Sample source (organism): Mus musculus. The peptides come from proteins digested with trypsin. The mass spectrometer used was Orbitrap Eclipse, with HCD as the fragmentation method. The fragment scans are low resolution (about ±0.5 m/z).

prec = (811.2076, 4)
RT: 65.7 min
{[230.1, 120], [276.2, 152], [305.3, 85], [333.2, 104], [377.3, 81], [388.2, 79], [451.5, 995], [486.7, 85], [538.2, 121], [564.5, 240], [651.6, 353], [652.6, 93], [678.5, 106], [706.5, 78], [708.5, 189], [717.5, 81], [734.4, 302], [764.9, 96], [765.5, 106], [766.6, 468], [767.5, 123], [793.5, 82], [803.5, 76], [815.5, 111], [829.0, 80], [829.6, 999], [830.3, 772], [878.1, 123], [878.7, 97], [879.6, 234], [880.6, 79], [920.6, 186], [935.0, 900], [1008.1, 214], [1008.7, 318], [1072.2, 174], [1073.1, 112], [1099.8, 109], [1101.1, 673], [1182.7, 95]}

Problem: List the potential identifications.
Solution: [+304.2071]-QMNVGTRPINLEPIFQGYIDSLK[+304.2071] (prob. 90%)

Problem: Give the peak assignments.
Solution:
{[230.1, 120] none, [276.2, 152] none, [305.3, 85] none, [333.2, 104] none, [377.3, 81] none, [388.2, 79] none, [451.5, 995] y1, [486.7, 85] none, [538.2, 121] none, [564.5, 240] y2, [651.6, 353] y3, [652.6, 93] y3 iso1, [678.5, 106] b3, [706.5, 78] none, [708.5, 189] b10^2, [717.5, 81] none, [734.4, 302] none, [764.9, 96] none, [765.5, 106] none, [766.6, 468] y4, [767.5, 123] y4 iso1, [793.5, 82] none, [803.5, 76] y18^3, [815.5, 111] none, [829.0, 80] none, [829.6, 999] b12^2, [830.3, 772] none, [878.1, 123] b13^2, [878.7, 97] none, [879.6, 234] y5, [880.6, 79] y5 iso1, [920.6, 186] none, [935.0, 900] none, [1008.1, 214] b15^2, [1008.7, 318] none, [1072.2, 174] b16^2, [1073.1, 112] none, [1099.8, 109] y7, [1101.1, 673] none, [1182.7, 95] none}

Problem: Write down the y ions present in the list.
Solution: y1, y2, y3, y4, y5, y7 and y18.